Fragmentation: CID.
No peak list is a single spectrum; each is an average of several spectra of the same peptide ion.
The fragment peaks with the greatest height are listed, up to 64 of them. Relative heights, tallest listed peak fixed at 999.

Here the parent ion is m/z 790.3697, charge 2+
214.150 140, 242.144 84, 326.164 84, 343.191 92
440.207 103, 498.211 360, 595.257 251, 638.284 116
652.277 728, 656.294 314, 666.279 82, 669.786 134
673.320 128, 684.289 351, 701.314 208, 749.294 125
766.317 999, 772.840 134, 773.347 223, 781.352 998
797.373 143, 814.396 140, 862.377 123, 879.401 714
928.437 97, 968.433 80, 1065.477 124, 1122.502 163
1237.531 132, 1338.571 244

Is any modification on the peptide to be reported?
Yes. On the peptide: carbamidomethylation on C12.

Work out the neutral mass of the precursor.
Subtract 1.00728 from the m/z and multiply the result by 2: 1578.725 Da.

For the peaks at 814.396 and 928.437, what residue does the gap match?
It works out to 114.041, which fits asparagine (N) (residue mass 114.043).

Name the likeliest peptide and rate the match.
QITDGWLNGPYC[Carbamidomethyl]R, probability 0.99

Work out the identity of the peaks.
[(595.257, "y4+"), (652.277, "y5+"), (766.317, "y6+"), (879.401, "y7+"), (440.207, "y7++"), (1065.477, "y8+"), (1122.502, "y9+"), (1237.531, "y10+"), (1338.571, "y11+"), (669.786, "y11++"), (242.144, "b2+"), (343.191, "b3+"), (701.314, "b6+"), (814.396, "b7+"), (928.437, "b8+"), (749.294, "y6-NH3+"), (862.377, "y7-NH3+"), (326.164, "b3-NH3+"), (684.289, "b6-NH3+"), (797.373, "b7-NH3+"), (968.433, "b9-NH3+"), (214.150, "a2+"), (673.320, "a6+"), (781.352, "p-H2O++")]

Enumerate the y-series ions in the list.
y4, y5, y6, y7, y8, y9, y10 and y11.